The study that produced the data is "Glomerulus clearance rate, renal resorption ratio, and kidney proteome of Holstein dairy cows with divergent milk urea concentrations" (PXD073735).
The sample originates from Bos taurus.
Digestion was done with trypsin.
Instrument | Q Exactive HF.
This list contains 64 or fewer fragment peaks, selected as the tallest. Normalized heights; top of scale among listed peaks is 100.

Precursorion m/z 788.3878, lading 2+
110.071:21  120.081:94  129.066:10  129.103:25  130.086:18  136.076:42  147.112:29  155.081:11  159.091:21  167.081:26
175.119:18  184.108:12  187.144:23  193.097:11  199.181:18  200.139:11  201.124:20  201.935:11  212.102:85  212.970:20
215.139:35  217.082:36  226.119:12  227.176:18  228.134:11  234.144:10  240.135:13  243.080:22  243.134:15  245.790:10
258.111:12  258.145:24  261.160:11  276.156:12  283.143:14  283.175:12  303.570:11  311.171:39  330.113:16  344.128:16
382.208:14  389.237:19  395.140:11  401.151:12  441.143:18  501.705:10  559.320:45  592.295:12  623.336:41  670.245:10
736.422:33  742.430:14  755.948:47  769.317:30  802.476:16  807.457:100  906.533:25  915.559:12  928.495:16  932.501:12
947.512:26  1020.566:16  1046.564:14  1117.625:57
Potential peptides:
1) [Gln->pyro-Glu]-QMTDPNVALSFLEK	0.99
Modified residues: cyclisation to pyroglutamate on the N-terminus; Elemental formula: C70H110N16O23S; Error: -2.5 ppm; Matched intensity: 61%; Bonds covered: 11 of 13; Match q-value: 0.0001; Organism: Bos taurus
Interpreted peaks: 120.081 (immonium F); 129.103 (y1-H2O); 130.086 (y1-NH3); 147.112 (y1); 184.108 (internal PN-CO); 201.124 (internal LS); 212.102 (internal PN); 215.139 (internal LE-CO); 217.082 (internal TD); 243.080 (b2); 243.134 (internal LE); 258.145 (y2-H2O); 261.160 (internal FL); 276.156 (y2); 311.171 (internal PNV); 344.128 (b3); 382.208 (internal PNVA); 389.237 (y3); 441.143 (b4-H2O); 559.320 (y10++); 623.336 (y5); 670.245 (b6); 736.422 (y6); 769.317 (b7); 807.457 (y7); 906.533 (y8); 1020.566 (y9); 1117.625 (y10)